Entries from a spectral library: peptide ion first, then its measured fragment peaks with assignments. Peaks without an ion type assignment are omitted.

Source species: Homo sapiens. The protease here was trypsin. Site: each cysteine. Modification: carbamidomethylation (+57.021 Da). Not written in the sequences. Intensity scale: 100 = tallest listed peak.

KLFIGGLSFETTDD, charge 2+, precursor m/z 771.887
120.081|100.00 "imm(F)"
134.044|14.15 "y1"
231.061|9.93 "y2-H2O"
249.072|54.98 "y2"
300.118|11.25 "int(TTD-H2O)"
318.131|8.24 "int(TTD)"
332.108|8.42 "y3-H2O"
341.217|5.53 "int(IGGL)"
350.118|19.64 "y3"
364.149|7.10 "int(SFE)"
371.246|6.09 "b3-H2O"
389.255|14.09 "b3"
433.156|9.92 "y4-H2O"
451.166|11.99 "y4"
465.198|4.68 "int(SFET)"
474.344|7.03 "a4"
502.341|20.95 "b4"
559.359|6.30 "b5"
616.370|4.43 "b6"
638.850|5.24 "b12-H2O²⁺"
701.467|5.83 "a7"
729.467|25.02 "b7"
798.483|9.41 "b8-H2O"
816.506|22.24 "b8"
963.575|23.71 "b9"
1092.608|43.70 "b10"
1175.633|10.87 "b11-H2O"
1193.646|15.93 "b11"
Posterior probability: 99%

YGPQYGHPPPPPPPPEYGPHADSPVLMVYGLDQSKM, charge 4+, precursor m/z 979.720
278.152|13.75 "y2"
446.201|10.58 "b4"
449.201|10.19 "int(YGLD)"
450.707|13.04 "b8²⁺"
493.242|25.49 "y4"
499.233|41.14 "b9²⁺"
539.241|13.34 "b10-NH3²⁺"
547.757|88.92 "b10²⁺"
592.247|19.79 "b5-NH3"
596.281|70.21 "b11²⁺"
608.270|26.46 "y5"
644.805|36.38 "b12²⁺"
681.325|10.04 "int(PPPPEY)"
693.326|16.72 "b13²⁺"
721.348|15.26 "y6"
775.350|19.57 "a7"
778.374|64.16 "y7"
803.344|73.14 "b7"
900.400|16.55 "b8"
941.438|100.00 "y8"
997.450|17.46 "b9"
1038.501|24.37 "y29³⁺"
1040.501|40.28 "y9"
1094.500|22.08 "b10"
1171.551|30.86 "y10"
1191.549|24.52 "b11"
1217.564|24.39 "y22²⁺"
1266.097|51.86 "y23²⁺"
1284.612|18.20 "y11"
1288.605|11.60 "b12"
1314.622|64.70 "y24²⁺"
1363.157|36.69 "y25²⁺"
1363.656|89.40 "y25²⁺ M+1"
1411.652|24.08 "y26²⁺"
1438.657|10.78 "b27²⁺"
1439.164|24.77 "b27²⁺ M+1"
1480.736|15.95 "y13"
1482.717|10.31 "b14"
1567.760|22.00 "y14"
Posterior probability: 99%

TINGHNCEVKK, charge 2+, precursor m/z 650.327
102.055|3.61 "imm(E)"
110.072|7.49 "imm(H)"
129.102|100.00 "y1-H2O"
130.087|17.47 "y1-NH3"
147.113|34.08 "y1"
187.144|89.70 "a2"
215.139|20.92 "b2"
257.198|7.43 "y2-H2O"
275.207|17.69 "y2"
309.129|3.83 "int(NGH)"
329.182|6.48 "b3"
374.276|8.14 "y3"
386.204|4.43 "b4"
457.729|11.04 "y7²⁺"
486.242|6.70 "y8²⁺"
495.268|4.93 "a5"
523.264|5.28 "b5"
534.257|3.35 "y9-H2O²⁺"
534.748|13.40 "y9-NH3²⁺"
543.263|37.65 "y9²⁺"
599.804|6.28 "y10²⁺"
637.305|6.05 "b6"
641.324|7.56 "precursor-H2O²⁺"
641.816|13.66 "precursor-NH3²⁺"
777.395|12.16 "y6"
914.441|8.20 "y7"
926.371|12.10 "b8"
971.473|14.45 "y8"
1025.451|16.43 "b9"
1068.495|3.80 "y9-NH3"
1085.518|27.03 "y9"
Posterior probability: 99%

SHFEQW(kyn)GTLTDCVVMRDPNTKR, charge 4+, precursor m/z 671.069
187.144|9.84 "int(TL-CO)"
197.103|5.72 "a2"
215.139|5.85 "int(TL)"
225.098|81.93 "b2"
249.123|5.08 "int(FE-CO)"
277.118|6.87 "int(FE)"
308.182|25.81 "y5²⁺"
372.166|38.26 "b3"
404.261|3.71 "y3"
405.177|9.62 "int(FEQ)"
443.745|5.22 "y7²⁺"
473.213|4.67 "a4"
480.202|16.77 "b8-H2O²⁺"
501.209|42.97 "b4"
509.265|8.22 "y8²⁺"
558.800|26.86 "y9²⁺"
598.329|4.59 "y5-NH3"
608.333|13.34 "y10²⁺"
611.257|7.93 "b5-H2O"
615.358|95.31 "y5"
629.268|58.54 "b5"
688.350|42.21 "y11²⁺"
745.863|51.03 "y12²⁺"
796.387|100.00 "y13²⁺"
852.930|47.49 "y14²⁺"
858.353|17.93 "b7-H2O"
876.367|14.31 "b7"
894.446|6.65 "y15-H2O²⁺"
903.452|23.97 "y15²⁺"
922.961|6.09 "y16-H2O²⁺"
923.445|7.97 "y16-NH3²⁺"
931.963|21.59 "y16²⁺"
959.404|16.33 "b8-H2O"
977.416|26.73 "b8"
1072.478|4.25 "b9-H2O"
1073.475|4.83 "b9-NH3"
1090.501|13.35 "b9"
1191.538|5.46 "b10"
Posterior probability: 90%